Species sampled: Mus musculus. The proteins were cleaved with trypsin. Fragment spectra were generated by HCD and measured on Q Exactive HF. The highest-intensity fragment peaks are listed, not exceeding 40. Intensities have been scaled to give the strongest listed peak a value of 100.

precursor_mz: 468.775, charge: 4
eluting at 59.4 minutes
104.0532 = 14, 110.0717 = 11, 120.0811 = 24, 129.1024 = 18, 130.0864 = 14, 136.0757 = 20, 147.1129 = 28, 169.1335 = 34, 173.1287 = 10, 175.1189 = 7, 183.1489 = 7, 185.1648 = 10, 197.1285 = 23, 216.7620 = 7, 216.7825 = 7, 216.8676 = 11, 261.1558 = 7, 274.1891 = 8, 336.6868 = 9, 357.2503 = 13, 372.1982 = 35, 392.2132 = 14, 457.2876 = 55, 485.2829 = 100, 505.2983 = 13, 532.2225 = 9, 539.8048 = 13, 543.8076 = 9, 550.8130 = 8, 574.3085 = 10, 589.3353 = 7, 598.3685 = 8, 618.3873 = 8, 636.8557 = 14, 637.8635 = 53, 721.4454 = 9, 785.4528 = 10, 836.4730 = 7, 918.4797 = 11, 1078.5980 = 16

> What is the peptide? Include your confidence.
{"RTNIIPVLEDARHPLK": 0.99}

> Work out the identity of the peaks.
b_4 at 485.2829, a_4 at 457.2876, y_11²⁺ at 637.8635, b_3 at 372.1982, int(PV-CO) at 169.1335, y_1 at 147.1129, int(PV) at 197.1285, y_1-H2O at 129.1024, y_9 at 1078.5980, y_1-NH3 at 130.0864, y_9²⁺ at 539.8048, y_3 at 357.2503, H immonium at 110.0717, y_6 at 721.4454, b_5 at 598.3685, y_7 at 836.4730, y_10²⁺ at 589.3353